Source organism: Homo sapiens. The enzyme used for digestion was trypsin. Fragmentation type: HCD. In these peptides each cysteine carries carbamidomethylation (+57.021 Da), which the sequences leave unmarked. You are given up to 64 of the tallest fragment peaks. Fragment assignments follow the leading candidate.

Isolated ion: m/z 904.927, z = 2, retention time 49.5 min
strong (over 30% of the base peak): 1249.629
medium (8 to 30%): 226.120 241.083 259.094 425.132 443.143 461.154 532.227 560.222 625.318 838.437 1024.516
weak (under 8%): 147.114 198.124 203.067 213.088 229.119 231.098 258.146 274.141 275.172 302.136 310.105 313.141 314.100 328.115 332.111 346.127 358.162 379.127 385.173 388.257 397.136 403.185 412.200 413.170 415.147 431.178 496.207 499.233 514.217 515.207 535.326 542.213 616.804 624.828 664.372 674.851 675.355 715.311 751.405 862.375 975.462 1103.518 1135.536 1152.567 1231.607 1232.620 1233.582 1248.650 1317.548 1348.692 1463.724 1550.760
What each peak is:
147.11: y1 +K
275.17: y2 +Q
388.26: y3 +L
535.33: y4 +F
664.37: y5 +Q[Deamidated]
751.41: y6 +S
838.44: y7 +S
1024.52: y8 +W
1152.57: y9 +Q
1249.63: y10 +P
625.32: y10++
1348.69: y11 +V
674.85: y11++
1463.72: y12 +D
1550.76: y13 +S
259.09: b2 +EE
346.13: b3 +S
461.15: b4 +D
560.22: b5 +V
258.15: y2-NH3
1231.61: y10-H2O
616.80: y10-NH3++
241.08: b2-H2O
328.12: b3-H2O
443.14: b4-H2O
542.21: b5-H2O
231.10: a2
532.23: a5
198.12: int. PQ-CO
203.07: int. SD
226.12: int. PQ
302.14: int. SDV
314.10: int. ESD-H2O
332.11: int. ESD
412.20: int. PQW
431.18: int. ESDV
499.23: int. PQWS
715.31: int. PQWSSQ[Deamidated]
675.36: y11++ isotope
Top hit: EESDVPQWSSQ[Deamidated]FLQK, 0.99
Chemical formula: C80H117N19O29 | Calculated mass: 1807.8265 Da | Intensity explained: 81% | Cleavages seen: 13 of 14 | Organism: Homo sapiens | Precursor neutral mass: 1807.839 Da | Order taken from the database: none